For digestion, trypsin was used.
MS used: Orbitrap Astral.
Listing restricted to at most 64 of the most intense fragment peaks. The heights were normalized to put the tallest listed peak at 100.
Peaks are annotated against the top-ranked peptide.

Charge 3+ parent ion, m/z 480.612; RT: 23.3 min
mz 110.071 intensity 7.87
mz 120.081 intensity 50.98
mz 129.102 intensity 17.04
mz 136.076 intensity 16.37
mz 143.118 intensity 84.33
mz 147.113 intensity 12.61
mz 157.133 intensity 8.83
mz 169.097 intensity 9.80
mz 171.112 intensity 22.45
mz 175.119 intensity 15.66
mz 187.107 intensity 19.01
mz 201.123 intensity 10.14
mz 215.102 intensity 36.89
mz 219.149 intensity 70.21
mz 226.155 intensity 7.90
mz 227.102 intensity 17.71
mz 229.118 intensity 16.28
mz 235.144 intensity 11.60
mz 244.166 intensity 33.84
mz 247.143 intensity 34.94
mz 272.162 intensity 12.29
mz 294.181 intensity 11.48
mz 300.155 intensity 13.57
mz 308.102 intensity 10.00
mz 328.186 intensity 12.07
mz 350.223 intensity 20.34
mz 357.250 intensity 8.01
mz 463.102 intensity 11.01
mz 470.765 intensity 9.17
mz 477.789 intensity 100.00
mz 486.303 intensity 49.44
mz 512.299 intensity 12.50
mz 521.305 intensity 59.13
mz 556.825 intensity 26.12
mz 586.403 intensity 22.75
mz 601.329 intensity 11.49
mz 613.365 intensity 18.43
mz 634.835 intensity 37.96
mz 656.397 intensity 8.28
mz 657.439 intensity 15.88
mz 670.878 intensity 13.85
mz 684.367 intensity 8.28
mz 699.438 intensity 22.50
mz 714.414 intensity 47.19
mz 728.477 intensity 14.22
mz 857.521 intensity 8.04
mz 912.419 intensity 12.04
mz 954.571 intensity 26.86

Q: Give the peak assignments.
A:
| m/z | ion |
|---|---|
| 175.119 | y(1) |
| 586.403 | y(5) |
| 657.439 | y(6) |
| 728.477 | y(7) |
| 857.521 | y(8) |
| 954.571 | y(9) |
| 477.789 | y(9) 2+ |
| 521.305 | y(10) 2+ |
| 556.825 | y(11) 2+ |
| 613.365 | y(12) 2+ |
| 670.878 | y(13) 2+ |
| 215.102 | b(2) |
| 328.186 | b(3) |
| 512.299 | y(10)-H2O 2+ |
| 187.107 | a(2) |
| 272.162 | internal-LAS |
| 300.155 | internal-DLA |

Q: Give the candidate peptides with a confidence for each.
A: VDLASPEAAGILKR 99%

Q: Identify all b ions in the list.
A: b2 and b3.

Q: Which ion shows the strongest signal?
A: mz=477.789; ion=y(9) 2+; description=the last 9 residues (PEAAGILKR), charge 2+

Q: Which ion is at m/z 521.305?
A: Ion: y(10) 2+. m/z: 521.305. Corresponds to the last 10 residues (SPEAAGILKR), charge 2+.

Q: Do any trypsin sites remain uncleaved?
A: 1, after K13.